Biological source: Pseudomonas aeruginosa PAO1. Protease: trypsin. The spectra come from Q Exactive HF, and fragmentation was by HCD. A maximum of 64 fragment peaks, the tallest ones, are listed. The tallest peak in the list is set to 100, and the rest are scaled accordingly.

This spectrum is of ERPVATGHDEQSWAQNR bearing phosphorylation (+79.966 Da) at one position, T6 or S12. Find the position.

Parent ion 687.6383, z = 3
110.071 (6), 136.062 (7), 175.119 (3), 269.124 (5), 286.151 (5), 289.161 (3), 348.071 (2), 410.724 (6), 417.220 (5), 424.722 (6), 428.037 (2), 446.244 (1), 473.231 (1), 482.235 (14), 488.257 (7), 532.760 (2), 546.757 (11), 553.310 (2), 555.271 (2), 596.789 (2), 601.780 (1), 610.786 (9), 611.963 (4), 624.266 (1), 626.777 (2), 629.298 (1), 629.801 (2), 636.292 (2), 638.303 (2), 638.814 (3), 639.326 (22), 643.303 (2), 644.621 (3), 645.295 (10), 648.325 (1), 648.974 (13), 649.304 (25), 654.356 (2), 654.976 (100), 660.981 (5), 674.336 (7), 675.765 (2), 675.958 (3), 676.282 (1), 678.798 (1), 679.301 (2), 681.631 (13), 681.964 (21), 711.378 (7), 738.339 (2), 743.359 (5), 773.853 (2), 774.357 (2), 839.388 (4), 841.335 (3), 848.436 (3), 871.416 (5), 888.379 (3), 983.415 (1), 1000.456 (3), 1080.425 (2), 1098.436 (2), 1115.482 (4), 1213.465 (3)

When tested against b9++ at 482.235, b10++ at 546.757 and b11++ at 610.786, the placement at S12 holds and the placement at T6 does not. Site: S12. Peptide: ERPVATGHDEQS[Phospho]WAQNR.

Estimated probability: 99%
Peak assignments: {"imm. H": 110.071, "y1": 175.119, "b2-NH3": 269.124, "b2": 286.151, "y2": 289.161, "y3": 417.220, "b8++": 424.722, "b9-H2O++": 473.231, "b9++": 482.235, "y4": 488.257, "b10++": 546.757, "b5": 553.310, "b11-H2O++": 601.780, "b11++": 610.786, "y10-H3PO4++": 626.777, "y16+++": 644.621, "b12-H3PO4++": 645.295, "b6": 654.356, "p-H3PO4+++": 654.976, "y5": 674.336, "y10++": 675.765, "p-H2O+++": 681.631, "p-NH3+++": 681.964, "b7": 711.378, "b13-H3PO4++": 738.339, "y6-H3PO4": 743.359, "b14-H3PO4++": 773.853, "b14-H3PO4++ iso1": 774.357, "y15-H3PO4++": 839.388, "y6": 841.335, "b8": 848.436, "y7-H3PO4": 871.416, "y15++": 888.379, "y8-H3PO4": 1000.456, "y8-H2O": 1080.425, "y8": 1098.436, "y9-H3PO4": 1115.482, "y9": 1213.465}